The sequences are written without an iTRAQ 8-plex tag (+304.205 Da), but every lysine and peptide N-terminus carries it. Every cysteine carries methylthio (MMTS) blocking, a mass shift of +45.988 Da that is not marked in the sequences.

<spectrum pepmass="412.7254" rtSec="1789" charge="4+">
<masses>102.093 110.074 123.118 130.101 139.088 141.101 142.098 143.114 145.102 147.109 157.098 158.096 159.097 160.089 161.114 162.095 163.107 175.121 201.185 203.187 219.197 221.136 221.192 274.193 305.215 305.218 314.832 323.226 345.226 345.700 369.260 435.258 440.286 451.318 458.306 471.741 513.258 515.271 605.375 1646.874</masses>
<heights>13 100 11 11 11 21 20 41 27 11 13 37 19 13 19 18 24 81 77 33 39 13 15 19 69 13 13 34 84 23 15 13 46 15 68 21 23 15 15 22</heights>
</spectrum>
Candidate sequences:
#1 NRDHDTFLAVR | 99%
Chemical formula: C64[13C]7H114N23[15N]O21
Monoisotopic mass: 1646.8796 Da
Share of listed intensity explained: 47%
Species: Homo sapiens
Neutral mass: 1646.872 Da
Stretches of unproven order: N1-D3, H4-D5
Peak annotations: y1 (175.121), y2 (274.193), y3 (345.226), y4 (458.306), y5 (605.375), b3(2+) (345.700), b5(2+) (471.741), b5(3+) (314.832), y1-NH3 (158.096), b6-H2O(2+) (513.258), H immonium (110.074), cleaved tag (305.215)

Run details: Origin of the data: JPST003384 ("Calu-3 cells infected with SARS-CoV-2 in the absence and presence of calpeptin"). The sample material stems from Homo sapiens. The sample: strain: Calu-3; material: cells. Protease used: trypsin. Tandem mass spectra were obtained on TripleTOF 5600.